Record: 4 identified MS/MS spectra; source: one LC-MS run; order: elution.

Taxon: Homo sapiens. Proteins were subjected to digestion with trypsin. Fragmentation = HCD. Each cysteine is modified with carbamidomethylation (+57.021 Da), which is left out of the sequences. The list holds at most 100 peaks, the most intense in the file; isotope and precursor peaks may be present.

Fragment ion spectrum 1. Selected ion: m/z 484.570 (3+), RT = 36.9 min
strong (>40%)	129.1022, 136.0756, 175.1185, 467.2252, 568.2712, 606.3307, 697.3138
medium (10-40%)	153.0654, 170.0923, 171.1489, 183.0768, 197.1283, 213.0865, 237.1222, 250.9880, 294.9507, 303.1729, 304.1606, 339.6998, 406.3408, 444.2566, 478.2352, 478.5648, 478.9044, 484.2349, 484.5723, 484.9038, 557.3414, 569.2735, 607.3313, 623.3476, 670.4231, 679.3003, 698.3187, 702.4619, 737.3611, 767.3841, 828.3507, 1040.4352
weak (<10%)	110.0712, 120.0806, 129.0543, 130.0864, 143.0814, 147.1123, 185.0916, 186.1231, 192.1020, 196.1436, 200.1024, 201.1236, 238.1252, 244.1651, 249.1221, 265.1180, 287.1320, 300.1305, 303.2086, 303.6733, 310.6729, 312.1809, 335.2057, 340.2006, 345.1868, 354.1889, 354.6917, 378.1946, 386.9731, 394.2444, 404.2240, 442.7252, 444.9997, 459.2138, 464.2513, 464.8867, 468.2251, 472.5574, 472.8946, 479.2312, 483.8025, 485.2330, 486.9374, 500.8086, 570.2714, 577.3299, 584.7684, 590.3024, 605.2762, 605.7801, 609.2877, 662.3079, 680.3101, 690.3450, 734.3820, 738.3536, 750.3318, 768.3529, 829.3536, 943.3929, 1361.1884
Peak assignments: 175.1185 is y1, 304.1606 is y2, 467.2252 is y3, 568.2712 is y4, 697.3138 is y5, 828.3507 is y6, 1040.4352 is y8, 584.7684 is y9^2+, 378.1946 is b6^2+, 287.1320 is y2-NH3, 679.3003 is y5-H2O, 394.2444 is b3-H2O, 606.3307 is b5-H2O, 737.3611 is b6-H2O, 738.3536 is b6-NH3, 143.0814 is a1, 185.0916 is int PD-CO, 213.0865 is int PD, 237.1222 is int TY-CO, 265.1180 is int TY, 136.0756 is Imm-Y, 238.1252 is int TY-CO isotope, 468.2251 is y3 isotope, 569.2735 is y4 isotope, 570.2714 is y4 2nd isotope, 607.3313 is b5-H2O isotope, 698.3187 is y5 isotope, 829.3536 is y6 isotope
First choice: [Acetyl]-QIKPDMETYER
Confidence: probable
Formula: C62H98N16O22S
Explained intensity: 43%
Protein match: Pre-mRNA-splicing factor SYF2 (SYF2, O95926)
Protein's organism: Homo sapiens

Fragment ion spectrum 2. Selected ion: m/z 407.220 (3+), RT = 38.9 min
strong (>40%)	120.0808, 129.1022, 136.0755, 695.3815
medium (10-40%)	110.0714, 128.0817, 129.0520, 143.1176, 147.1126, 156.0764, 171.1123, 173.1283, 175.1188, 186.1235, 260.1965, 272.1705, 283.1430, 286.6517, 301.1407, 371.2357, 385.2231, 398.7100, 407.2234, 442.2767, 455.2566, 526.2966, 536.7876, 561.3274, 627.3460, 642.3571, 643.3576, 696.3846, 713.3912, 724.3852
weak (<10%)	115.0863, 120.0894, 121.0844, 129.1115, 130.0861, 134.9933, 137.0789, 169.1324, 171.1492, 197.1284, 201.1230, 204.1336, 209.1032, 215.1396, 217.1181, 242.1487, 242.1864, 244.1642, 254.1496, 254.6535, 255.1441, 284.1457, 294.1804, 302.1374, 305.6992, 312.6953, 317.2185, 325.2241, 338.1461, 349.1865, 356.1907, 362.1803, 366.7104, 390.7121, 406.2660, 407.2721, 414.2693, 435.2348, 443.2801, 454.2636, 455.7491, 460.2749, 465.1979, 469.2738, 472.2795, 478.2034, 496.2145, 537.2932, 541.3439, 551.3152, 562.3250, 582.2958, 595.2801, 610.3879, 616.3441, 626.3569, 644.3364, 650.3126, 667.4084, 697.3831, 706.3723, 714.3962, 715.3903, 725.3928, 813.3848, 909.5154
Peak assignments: 147.1126 is y1, 260.1965 is y2, 460.2749 is y4, 561.3274 is y5, 724.3852 is y6, 909.5154 is y8, 455.2566 is y8^2+, 536.7876 is y9^2+, 129.1022 is y1-H2O, 130.0861 is y1-NH3, 242.1864 is y2-H2O, 371.2357 is y3-H2O, 706.3723 is y6-H2O, 813.3848 is b7-H2O, 283.1430 is a2, 349.1865 is int YGK, 465.1979 is int YTAE, 120.0808 is Imm-F, 136.0755 is Imm-Y, 121.0844 is Imm-F isotope, 137.0789 is Imm-Y isotope, 284.1457 is a2 isotope, 537.2932 is y9^2+ isotope, 725.3928 is y6 isotope
First choice: FYGKYTAEIK
Confidence: probable
Formula: C59H86N12O16
Explained intensity: 38%
Protein match: Pre-mRNA-splicing factor SYF2 (SYF2, O95926)
Protein's organism: Homo sapiens

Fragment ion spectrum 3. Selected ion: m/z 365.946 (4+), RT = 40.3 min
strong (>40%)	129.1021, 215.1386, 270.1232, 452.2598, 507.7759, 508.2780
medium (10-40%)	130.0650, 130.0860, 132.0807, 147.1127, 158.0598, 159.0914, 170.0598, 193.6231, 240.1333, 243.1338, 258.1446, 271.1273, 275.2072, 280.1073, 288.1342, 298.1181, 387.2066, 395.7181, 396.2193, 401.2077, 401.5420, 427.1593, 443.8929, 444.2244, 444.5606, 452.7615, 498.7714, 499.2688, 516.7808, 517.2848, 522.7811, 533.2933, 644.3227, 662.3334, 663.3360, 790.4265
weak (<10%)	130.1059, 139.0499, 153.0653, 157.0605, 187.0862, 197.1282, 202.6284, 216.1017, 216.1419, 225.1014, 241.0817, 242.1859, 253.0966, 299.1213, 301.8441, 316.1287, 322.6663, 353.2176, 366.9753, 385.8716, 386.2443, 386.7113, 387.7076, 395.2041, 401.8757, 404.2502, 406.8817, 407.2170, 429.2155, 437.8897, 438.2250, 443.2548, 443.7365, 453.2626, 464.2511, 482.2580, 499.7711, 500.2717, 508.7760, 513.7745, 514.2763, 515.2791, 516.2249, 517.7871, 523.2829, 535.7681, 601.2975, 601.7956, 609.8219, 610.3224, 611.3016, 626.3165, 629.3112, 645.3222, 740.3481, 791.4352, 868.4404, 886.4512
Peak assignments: 147.1127 is y1, 275.2072 is y2, 404.2502 is y3, 202.6284 is y3^2+, 533.2933 is y4, 662.3334 is y5, 790.4265 is y6, 395.7181 is y6^2+, 452.2598 is y7^2+, 301.8441 is y7^3+, 516.7808 is y8^2+, 609.8219 is y9^2+, 406.8817 is y9^3+, 243.1338 is b2, 429.2155 is b3, 129.1021 is y1-H2O, 130.0860 is y1-NH3, 193.6231 is y3-H2O^2+, 515.2791 is y4-H2O, 258.1446 is y4-H2O^2+, 644.3227 is y5-H2O, 322.6663 is y5-H2O^2+, 386.7113 is y6-H2O^2+, 387.2066 is y6-NH3^2+, 443.2548 is y7-H2O^2+, 507.7759 is y8-H2O^2+, 215.1386 is a2, 242.1859 is int LK, 288.1342 is int EW-CO, 298.1181 is int EW-H2O, 316.1287 is int EW, 500.2717 is int ELKE, 159.0914 is Imm-W, 130.1059 is y1-H2O isotope, 216.1419 is a2 isotope, 299.1213 is int EW-H2O isotope, 387.7076 is y6-NH3^2+ isotope, 396.2193 is y6^2+ isotope, 407.2170 is y9^3+ isotope, 452.7615 is y7^2+ isotope, 453.2626 is y7^2+ 2nd isotope, 508.2780 is y8-H2O^2+ isotope, 508.7760 is y8-H2O^2+ 2nd isotope, 517.2848 is y8^2+ isotope, 517.7871 is y8^2+ 2nd isotope, 610.3224 is y9^2+ isotope, 645.3222 is y5-H2O isotope, 663.3360 is y5 isotope, 791.4352 is y6 isotope
First choice: LEWELKEEEKK
Confidence: secure
Formula: C66H105N15O22
Explained intensity: 61%
Protein match: Pre-mRNA-splicing factor SYF2 (SYF2, O95926)
Protein's organism: Homo sapiens

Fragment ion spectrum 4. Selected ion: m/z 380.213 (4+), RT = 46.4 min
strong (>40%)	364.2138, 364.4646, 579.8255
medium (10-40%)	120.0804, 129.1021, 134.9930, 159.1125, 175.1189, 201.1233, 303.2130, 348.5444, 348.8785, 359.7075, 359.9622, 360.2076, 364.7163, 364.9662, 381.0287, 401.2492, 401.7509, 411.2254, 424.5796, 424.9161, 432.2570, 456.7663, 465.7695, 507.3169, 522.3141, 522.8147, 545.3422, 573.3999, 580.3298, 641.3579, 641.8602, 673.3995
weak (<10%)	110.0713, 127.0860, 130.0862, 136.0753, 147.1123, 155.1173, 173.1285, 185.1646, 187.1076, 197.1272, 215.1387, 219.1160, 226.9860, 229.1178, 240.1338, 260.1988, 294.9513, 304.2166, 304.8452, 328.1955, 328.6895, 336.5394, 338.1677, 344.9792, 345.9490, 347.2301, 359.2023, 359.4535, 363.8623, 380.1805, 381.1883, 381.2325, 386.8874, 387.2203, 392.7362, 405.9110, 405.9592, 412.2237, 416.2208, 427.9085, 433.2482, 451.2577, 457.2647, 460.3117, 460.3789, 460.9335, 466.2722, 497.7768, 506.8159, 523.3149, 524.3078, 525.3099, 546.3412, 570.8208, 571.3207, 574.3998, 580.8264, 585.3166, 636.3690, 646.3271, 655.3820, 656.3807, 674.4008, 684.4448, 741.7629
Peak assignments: 175.1189 is y1, 303.2130 is y2, 432.2570 is y3, 545.3422 is y4, 673.3995 is y5, 401.2492 is y6^2+, 465.7695 is y7^2+, 522.3141 is y8^2+, 348.5444 is y8^3+, 579.8255 is y9^2+, 386.8874 is y9^3+, 636.3690 is y10^2+, 424.5796 is y10^3+, 655.3820 is y5-H2O, 656.3807 is y5-NH3, 328.1955 is y5-H2O^2+, 328.6895 is y5-NH3^2+, 392.7362 is y6-NH3^2+, 456.7663 is y7-H2O^2+, 570.8208 is y9-H2O^2+, 411.2254 is b4-CH4SO, 524.3078 is b5-CH4SO, 219.1160 is a2, 364.2138 is p-CH4SO^4+, 304.2166 is y2 isotope, 348.8785 is y8^3+ isotope, 364.4646 is p-CH4SO^4+ isotope, 364.7163 is p-CH4SO^4+ 2nd isotope, 364.9662 is p-CH4SO^4+ 3rd isotope, 387.2203 is y9^3+ isotope, 401.7509 is y6^2+ isotope, 424.9161 is y10^3+ isotope, 457.2647 is y7-H2O^2+ isotope, 466.2722 is y7^2+ isotope, 522.8147 is y8^2+ isotope, 523.3149 is y8^2+ 2nd isotope, 525.3099 is b5-CH4SO isotope, 546.3412 is y4 isotope, 571.3207 is y9-H2O^2+ isotope, 580.3298 is y9^2+ isotope, 580.8264 is y9^2+ 2nd isotope, 674.4008 is y5 isotope
First choice: M[Oxidation]VIDLEKQIEKR
Confidence: secure
Formula: C65H116N18O21S
Explained intensity: 62%
Protein match: Pre-mRNA-splicing factor SYF2 (SYF2, O95926)
Protein's organism: Homo sapiens